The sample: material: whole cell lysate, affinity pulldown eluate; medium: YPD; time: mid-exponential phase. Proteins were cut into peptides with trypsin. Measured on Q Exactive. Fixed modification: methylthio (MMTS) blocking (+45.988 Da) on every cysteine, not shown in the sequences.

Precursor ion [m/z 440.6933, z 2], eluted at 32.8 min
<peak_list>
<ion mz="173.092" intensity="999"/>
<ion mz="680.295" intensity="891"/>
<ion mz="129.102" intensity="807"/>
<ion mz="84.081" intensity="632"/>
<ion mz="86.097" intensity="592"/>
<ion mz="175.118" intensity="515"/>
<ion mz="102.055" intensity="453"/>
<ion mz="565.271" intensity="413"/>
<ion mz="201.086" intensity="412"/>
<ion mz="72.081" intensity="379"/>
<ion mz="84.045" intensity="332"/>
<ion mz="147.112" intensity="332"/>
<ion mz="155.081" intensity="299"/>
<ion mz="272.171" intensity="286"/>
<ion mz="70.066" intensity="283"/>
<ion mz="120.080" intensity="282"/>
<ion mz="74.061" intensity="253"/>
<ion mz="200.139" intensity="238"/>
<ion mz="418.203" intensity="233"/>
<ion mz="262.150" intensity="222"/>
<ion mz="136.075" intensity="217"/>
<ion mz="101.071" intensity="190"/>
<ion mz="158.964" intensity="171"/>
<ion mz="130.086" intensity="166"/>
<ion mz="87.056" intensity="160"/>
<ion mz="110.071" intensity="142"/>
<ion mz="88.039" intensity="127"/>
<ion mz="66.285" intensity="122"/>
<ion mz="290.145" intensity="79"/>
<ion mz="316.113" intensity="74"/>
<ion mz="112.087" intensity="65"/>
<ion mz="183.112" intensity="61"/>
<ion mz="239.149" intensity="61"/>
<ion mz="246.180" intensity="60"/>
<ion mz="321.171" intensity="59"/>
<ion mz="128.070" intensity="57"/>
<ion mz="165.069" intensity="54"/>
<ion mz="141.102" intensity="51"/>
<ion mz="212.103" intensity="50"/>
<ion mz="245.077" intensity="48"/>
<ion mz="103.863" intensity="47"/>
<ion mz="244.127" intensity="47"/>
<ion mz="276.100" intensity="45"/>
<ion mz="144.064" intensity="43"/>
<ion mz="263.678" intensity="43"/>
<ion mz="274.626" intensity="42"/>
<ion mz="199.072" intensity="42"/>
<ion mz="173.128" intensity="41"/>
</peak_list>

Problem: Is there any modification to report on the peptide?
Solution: The answer is no.

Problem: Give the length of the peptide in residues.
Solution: Its length is 7 residues.

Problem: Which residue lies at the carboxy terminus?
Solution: That is arginine (R).

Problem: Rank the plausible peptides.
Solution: {"AEDFQDR": "99%"}

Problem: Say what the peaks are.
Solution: {"y1": 175.118, "y2": 290.145, "y3": 418.203, "y4": 565.271, "y5": 680.295, "b2": 201.086, "b3": 316.113, "y4-17^2": 274.626, "a2": 173.092, "Imm-E-18": 84.045, "Imm-D": 88.039, "Imm-Q": 101.071, "Imm-E": 102.055, "Imm-R-17": 112.087, "Imm-F": 120.080}

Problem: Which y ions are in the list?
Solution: y1, y2, y3, y4 and y5.

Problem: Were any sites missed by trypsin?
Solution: No, none.